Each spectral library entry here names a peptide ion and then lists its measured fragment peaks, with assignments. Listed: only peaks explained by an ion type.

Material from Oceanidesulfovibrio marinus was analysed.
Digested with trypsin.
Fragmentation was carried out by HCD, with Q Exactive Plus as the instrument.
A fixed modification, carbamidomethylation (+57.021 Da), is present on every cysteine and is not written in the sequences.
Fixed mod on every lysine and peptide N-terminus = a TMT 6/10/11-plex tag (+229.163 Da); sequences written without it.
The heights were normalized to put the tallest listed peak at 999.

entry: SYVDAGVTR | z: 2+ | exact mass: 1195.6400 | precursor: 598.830
Peak m/z  Relative  annotation
112.087   66        imm R-NH3
136.075   45        imm Y
157.108   36        y1-H2O
158.093   108       y1-NH3
175.119   551       y1
230.170   402       intact tag
259.140   226       y2-NH3
276.166   35        y2
289.207   29        a1
317.202   142       b1
358.207   29        y3-NH3
480.265   80        b2
503.294   999       y5
579.331   71        b3
589.821   132       p-H2O²⁺
618.322   70        y6
694.361   754       b4
717.389   34        y7
765.396   41        b5
822.420   226       b6
880.459   55        y8
893.490   40        a7
921.488   130       b7
Confidence in the match: 0.99

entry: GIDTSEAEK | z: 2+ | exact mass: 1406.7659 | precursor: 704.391
Peak m/z  Relative  annotation
230.170   729       intact tag
287.191   187       b1
372.280   192       a2
376.275   506       y1
400.276   233       b2
505.318   106       y2
515.302   999       b3
576.355   236       y3
616.351   132       b4
695.383   148       p-H2O²⁺
792.430   123       y5
832.424   244       b6
893.479   609       y6
903.462   101       b7
1008.506  193       y7
1032.503  124       b8
1033.509  148       b8 M+1
Confidence in the match: 0.99